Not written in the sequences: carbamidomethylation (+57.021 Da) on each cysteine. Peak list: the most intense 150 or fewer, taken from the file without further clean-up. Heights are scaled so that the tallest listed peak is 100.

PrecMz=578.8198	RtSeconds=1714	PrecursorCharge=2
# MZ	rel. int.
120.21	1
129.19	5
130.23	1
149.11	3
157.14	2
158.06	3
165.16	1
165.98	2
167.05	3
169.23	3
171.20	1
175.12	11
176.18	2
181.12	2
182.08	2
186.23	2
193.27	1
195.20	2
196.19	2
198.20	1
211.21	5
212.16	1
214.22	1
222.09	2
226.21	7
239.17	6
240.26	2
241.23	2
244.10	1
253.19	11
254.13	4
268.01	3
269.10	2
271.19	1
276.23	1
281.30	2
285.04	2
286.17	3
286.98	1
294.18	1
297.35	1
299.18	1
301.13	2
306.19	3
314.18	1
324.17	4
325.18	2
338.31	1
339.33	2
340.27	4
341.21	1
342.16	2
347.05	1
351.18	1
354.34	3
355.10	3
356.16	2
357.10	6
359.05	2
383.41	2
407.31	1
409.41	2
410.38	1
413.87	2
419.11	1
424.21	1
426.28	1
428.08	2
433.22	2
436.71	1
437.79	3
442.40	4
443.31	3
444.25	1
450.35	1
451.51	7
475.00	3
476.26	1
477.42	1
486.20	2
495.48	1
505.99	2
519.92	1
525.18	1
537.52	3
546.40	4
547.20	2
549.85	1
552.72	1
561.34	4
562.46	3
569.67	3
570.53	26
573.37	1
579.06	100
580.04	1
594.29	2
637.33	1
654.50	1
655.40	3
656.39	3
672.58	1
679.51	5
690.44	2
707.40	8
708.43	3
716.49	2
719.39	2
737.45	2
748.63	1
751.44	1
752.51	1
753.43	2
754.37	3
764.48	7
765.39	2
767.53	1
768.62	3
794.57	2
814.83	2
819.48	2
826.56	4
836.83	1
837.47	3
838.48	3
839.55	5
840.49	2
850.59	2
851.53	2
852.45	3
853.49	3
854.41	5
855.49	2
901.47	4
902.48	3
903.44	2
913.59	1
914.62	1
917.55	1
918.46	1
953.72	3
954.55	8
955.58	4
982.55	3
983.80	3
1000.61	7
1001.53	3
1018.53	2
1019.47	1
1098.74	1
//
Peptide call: RVHGSGLFQR
Estimated probability: 99%
Mods: none
Molecular formula: C50H81N19O13
Matched intensity: 18%
Bonds covered: 7 of 9
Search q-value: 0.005
Protein match: Polyribonucleotide nucleotidyltransferase (pnp, A0A2P7ECM2)
Protein positions: 345-354
Residues the ladder does not order: S5-G6, L7-F8
Peak annotations: 175.12 y1, 707.40 y6, 764.48 y7, 901.47 y8, 1000.61 y9, 594.29 b6, 854.41 b8, 982.55 b9, 157.14 y1-18, 158.06 y1-17, 286.17 y2-17, 239.17 b2-17, 837.47 b8-17, 129.19 a1, 954.55 a9, 708.43 y6 iso1, 765.39 y7 iso1, 855.49 b8 iso1, 902.48 y8 iso1, 1001.53 y9 iso1

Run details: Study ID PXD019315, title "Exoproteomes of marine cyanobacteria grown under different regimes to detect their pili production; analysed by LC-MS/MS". The sample material stems from Synechococcus sp. The study asks whether a type IV pilus helps marine picocyanobacteria stay suspended in the water column. Exoproteomes and cellular proteomes of wild-type Synechococcus sp. WH7803 were compared with a pili deletion mutant grown in ASW medium under optimal conditions. Sample details: strain: WH7803; genotype: wild type; medium: ASW medium. Protein digestion was performed with trypsin. The instrument was Orbitrap Fusion, and the fragmentation method was HCD. The fragment scans are low resolution (about ±0.5 m/z).